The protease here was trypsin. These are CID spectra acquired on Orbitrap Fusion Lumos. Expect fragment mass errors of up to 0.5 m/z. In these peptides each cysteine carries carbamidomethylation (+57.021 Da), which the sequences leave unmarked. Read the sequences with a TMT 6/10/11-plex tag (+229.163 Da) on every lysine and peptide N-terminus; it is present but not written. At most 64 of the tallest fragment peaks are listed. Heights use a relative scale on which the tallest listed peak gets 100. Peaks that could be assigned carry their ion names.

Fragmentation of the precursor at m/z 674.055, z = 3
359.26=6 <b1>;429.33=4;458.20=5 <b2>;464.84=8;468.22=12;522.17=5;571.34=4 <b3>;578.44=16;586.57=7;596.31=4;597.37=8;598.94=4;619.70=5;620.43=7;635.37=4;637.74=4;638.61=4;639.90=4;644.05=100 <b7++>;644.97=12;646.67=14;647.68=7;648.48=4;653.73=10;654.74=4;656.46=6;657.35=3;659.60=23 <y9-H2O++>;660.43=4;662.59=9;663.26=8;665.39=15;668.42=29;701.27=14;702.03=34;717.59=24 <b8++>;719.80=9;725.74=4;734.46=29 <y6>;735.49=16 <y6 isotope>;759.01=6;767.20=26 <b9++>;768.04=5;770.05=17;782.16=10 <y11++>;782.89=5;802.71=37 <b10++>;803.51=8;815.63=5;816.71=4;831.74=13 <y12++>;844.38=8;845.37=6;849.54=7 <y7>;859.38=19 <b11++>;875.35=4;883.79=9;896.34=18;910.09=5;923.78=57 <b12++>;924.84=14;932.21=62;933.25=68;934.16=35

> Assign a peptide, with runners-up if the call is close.
EVINKEDFVALER
Match confidence: 99%

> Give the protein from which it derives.
Ribonuclease H1 (RNASEH1, O60930), residues 237 to 249.

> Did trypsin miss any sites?
1: after K5.

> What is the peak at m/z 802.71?
At m/z 802.71 the ion is b10++, which denotes the first 10 residues (EVINKEDFVA), charge 2+.

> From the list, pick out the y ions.
y6, y7, y11 and y12.